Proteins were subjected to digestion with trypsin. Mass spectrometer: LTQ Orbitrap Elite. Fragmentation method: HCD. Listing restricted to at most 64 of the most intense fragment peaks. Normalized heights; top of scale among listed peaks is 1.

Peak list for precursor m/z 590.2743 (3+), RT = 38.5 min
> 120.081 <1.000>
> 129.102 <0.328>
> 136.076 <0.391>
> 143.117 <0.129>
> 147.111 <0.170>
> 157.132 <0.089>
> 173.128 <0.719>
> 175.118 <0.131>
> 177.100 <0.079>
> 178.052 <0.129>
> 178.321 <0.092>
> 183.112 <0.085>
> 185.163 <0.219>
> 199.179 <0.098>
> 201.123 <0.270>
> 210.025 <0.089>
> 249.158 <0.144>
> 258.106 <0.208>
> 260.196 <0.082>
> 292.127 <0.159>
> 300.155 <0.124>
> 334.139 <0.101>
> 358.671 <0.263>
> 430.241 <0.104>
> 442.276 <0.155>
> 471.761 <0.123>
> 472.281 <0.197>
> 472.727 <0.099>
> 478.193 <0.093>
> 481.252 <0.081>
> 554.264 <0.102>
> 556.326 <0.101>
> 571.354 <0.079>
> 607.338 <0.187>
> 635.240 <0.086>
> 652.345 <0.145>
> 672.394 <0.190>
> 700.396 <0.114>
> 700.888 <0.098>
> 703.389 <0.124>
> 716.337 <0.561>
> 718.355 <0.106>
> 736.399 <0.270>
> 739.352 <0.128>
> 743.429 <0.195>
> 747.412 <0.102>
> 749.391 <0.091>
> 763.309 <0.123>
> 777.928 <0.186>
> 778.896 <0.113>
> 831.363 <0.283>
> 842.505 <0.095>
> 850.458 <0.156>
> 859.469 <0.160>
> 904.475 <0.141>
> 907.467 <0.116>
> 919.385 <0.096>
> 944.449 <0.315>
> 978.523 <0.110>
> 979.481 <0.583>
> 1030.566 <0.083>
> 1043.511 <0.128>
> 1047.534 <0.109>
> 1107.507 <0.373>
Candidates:
1. SGFADAIYLDPM(+15.99)THSK: 0.90
Modified residues: oxidation on M12
Elemental formula: C78H117N19O26S
Monoisotopic mass: 1767.8138 Da
Intensity explained: 42%
Backbone bonds with an ion: 7 of 15
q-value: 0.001
Neutral mass: 1767.801 Da
Order not shown by the fragments: S1-F3, A4-D5, A6-I7, P11-S15
Peak identities:
y(1)+ 147.11
y(6)+ 716.34
y(6)++ 358.67
y(7)+ 831.36
y(8)+ 944.45
y(8)++ 472.73
y(9)+ 1107.51
y(9)++ 554.26
y(13)++ 739.35
b(3)+ 292.13
b(5)+ 478.19
y(1)-H2O+ 129.10
y(3)-H2O++ 177.10
y(9)-CH4SO+ 1043.51
int(ADA) 258.11
int(DAI) 300.16
int(FAD) 334.14
imm(F) 120.08
imm(Y) 136.08